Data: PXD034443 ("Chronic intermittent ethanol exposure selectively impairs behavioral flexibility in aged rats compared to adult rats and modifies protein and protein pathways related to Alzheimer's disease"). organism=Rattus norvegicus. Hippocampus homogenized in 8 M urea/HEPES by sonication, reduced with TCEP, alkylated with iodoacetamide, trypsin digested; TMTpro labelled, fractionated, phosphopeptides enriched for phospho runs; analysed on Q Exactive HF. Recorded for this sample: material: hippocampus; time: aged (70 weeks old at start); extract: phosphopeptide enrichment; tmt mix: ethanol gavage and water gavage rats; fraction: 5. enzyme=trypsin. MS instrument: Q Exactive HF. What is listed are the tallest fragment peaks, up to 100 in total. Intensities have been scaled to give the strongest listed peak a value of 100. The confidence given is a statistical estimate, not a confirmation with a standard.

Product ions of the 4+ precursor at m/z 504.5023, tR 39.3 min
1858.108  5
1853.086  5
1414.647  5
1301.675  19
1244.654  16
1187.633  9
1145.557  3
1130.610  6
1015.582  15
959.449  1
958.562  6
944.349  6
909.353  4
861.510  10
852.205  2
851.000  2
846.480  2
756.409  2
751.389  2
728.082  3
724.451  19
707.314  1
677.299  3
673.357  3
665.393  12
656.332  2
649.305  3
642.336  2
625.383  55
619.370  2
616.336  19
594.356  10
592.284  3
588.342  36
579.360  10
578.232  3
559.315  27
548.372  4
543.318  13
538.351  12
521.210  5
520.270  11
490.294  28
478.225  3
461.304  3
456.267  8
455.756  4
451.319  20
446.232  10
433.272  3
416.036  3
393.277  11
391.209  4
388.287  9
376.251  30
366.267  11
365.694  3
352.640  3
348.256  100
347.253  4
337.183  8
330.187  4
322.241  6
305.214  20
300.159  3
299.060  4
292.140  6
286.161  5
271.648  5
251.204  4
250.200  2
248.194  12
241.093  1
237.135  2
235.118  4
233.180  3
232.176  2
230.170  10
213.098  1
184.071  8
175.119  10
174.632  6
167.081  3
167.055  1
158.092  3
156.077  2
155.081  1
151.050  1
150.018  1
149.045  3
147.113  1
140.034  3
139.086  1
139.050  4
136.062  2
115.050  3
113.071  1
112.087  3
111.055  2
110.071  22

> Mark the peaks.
[(451.319, "y1+ +K(tmtpro)"), (538.351, "y2+ +S"), (625.383, "y3+ +S"), (724.451, "y4+ +V"), (861.510, "y5+ +H"), (958.562, "y6+ +P"), (1015.582, "y7+ +G"), (1130.610, "y8+ +D"), (1187.633, "y9+ +G"), (1244.654, "y10+ +G"), (1301.675, "y11+ +G"), (376.251, "b1+ +(tmtpro)-A"), (490.294, "b2+ +N"), (642.336, "y11-H2O++"), (559.315, "b3-H3PO4+"), (616.336, "b4-H3PO4+"), (673.357, "b5-H3PO4+"), (959.449, "b9-H3PO4+"), (348.256, "a1+"), (115.050, "internal GG"), (155.081, "internal GP"), (235.118, "internal PH"), (237.135, "internal HV"), (292.140, "internal GPH"), (391.209, "internal GPHV"), (110.071, "Imm-H"), (305.214, "whole tag")]

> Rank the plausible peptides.
(tmtpro)-ANS(ph)GGGGDGPHVSSK(tmtpro)
Confidence: 0.99

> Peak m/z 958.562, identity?
The signal at m/z 958.562 corresponds to y6+, namely the last 6 residues (PHVSSK), charge 1+.

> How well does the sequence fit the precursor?
Against the calculated m/z of 504.5014, the error is +1.7 ppm.

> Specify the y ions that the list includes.
y1, y2, y3, y4, y5, y6, y7, y8, y9, y10 and y11.